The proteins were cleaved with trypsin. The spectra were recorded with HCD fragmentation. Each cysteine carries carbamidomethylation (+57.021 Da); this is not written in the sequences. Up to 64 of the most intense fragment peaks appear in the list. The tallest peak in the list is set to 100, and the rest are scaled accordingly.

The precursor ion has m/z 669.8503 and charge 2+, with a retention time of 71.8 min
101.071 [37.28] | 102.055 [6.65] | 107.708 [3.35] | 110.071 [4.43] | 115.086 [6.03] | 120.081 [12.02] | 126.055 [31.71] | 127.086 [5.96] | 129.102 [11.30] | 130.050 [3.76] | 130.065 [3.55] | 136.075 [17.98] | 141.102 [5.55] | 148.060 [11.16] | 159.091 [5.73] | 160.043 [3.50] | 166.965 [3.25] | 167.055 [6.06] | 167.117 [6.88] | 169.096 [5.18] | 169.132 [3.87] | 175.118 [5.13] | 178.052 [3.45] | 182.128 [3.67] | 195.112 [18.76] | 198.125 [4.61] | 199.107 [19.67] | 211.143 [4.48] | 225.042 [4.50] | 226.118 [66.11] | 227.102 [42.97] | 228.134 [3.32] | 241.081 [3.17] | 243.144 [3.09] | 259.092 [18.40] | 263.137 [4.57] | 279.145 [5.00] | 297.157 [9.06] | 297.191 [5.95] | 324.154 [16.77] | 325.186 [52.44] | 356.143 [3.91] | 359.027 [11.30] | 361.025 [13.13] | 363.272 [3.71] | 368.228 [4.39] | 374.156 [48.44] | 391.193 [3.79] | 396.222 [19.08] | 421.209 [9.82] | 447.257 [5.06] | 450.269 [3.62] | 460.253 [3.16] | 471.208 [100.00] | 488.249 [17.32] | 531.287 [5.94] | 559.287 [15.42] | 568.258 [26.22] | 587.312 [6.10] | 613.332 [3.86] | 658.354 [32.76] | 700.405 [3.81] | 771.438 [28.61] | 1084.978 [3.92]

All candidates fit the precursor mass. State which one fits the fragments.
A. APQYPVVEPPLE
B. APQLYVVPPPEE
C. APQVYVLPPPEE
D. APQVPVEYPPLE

Result: C, APQVYVLPPPEE. Matches among the b and y ions: 3 for A, 7 for B, 10 for C and 4 for D.

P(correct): 99%
Matched peaks:
471.208  y4
226.118  internal PQ
325.186  internal PQV
374.156  y3
227.102  internal PE
101.071  Q immonium
658.354  b6
771.438  b7
568.258  y5
199.107  internal PE-CO
396.222  b4
195.112  internal PP
259.092  y2-H2O
136.075  Y immonium
488.249  internal PQVY
324.154  internal PPE
559.287  b5
148.060  y1
421.209  internal PPPE
297.157  b3
167.117  internal PP-CO
102.055  E immonium
141.102  a2
169.096  b2
279.145  b3-H2O
198.125  internal PQ-CO
263.137  internal VY
211.143  internal LP
368.228  a4
356.143  y3-H2O
700.405  internal PQVYVL
130.050  y1-H2O
228.134  internal QV